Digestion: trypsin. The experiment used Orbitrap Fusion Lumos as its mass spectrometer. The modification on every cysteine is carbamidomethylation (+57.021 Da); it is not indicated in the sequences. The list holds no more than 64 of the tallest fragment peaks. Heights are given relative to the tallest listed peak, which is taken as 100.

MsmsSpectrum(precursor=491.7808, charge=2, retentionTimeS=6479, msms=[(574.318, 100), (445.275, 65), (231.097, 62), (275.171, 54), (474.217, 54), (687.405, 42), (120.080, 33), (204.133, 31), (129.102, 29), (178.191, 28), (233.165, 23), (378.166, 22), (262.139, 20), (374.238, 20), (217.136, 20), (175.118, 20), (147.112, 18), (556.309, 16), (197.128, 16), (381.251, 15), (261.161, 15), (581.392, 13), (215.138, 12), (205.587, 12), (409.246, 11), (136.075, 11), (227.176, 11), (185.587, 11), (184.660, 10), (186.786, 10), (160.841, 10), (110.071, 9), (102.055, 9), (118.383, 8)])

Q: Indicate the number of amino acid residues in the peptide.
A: It contains 10 residues.

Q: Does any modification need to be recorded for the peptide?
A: Yes, report cyclisation to pyroglutamate on the N-terminus.

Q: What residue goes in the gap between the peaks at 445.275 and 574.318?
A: Observed difference: 129.043. Matching residue: glutamate (E). Residue mass: 129.043.

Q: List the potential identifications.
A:
1) [-17.0265]-QALLEAVAGK 0.99

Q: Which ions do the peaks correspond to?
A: 102.06 -> Imm-E, 129.10 -> y1-H2O, 147.11 -> y1, 204.13 -> y2, 227.18 -> int. LL, 275.17 -> y3, 374.24 -> y4, 381.25 -> a4, 409.25 -> b4, 445.28 -> y5, 556.31 -> y6-H2O, 574.32 -> y6, 687.41 -> y7

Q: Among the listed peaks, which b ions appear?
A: b4.

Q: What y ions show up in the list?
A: y1, y2, y3, y4, y5, y6 and y7.

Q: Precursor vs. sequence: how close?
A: The calculated value is m/z 491.7820, and the resulting error is -2.5 ppm.